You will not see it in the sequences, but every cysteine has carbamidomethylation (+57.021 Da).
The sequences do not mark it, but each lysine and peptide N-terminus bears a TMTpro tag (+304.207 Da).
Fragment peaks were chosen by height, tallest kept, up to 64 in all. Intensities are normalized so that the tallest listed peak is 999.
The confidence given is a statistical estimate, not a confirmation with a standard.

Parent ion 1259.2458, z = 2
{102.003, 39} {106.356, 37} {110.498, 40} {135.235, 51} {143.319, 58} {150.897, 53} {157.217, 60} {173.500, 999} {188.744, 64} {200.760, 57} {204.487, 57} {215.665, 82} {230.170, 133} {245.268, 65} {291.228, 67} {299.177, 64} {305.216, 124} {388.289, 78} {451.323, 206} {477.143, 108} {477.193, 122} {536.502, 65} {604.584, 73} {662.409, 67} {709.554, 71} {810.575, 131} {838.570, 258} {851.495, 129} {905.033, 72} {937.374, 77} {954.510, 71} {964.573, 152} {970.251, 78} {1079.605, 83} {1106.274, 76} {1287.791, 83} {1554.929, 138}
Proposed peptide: TKPYIQVDIGGGQTK [probable]
Mods: only the fixed ones
Precursor error: -0.5 ppm
Intensity explained: 26%
Bond coverage: 5 of 14
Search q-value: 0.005
Measured neutral mass: 2516.477 Da
Order taken from the database: T1-K2, P3-V7, G10-T14
Peak annotations:
{102.003, 39}[?] {106.356, 37}[?] {110.498, 40}[?] {135.235, 51}[?] {143.319, 58}[?] {150.897, 53}[?] {157.217, 60}[?] {173.500, 999}[?] {188.744, 64}[?] {200.760, 57}[?] {204.487, 57}[?] {215.665, 82}[?] {230.170, 133}[?] {245.268, 65}[?] {291.228, 67}[?] {299.177, 64}[?] {305.216, 124}[intact tag] {388.289, 78}[?] {451.323, 206}[y1] {477.143, 108}[?] {477.193, 122}[?] {536.502, 65}[?] {604.584, 73}[?] {662.409, 67}[?] {709.554, 71}[?] {810.575, 131}[a2] {838.570, 258}[b2] {851.495, 129}[y6] {905.033, 72}[?] {937.374, 77}[?] {954.510, 71}[?] {964.573, 152}[y7] {970.251, 78}[?] {1079.605, 83}[y8] {1106.274, 76}[?] {1287.791, 83}[?] {1554.929, 138}[?]

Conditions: Origin (species): Mus musculus. The enzyme used for digestion was trypsin. Spectra were recorded on Orbitrap Fusion using HCD fragmentation.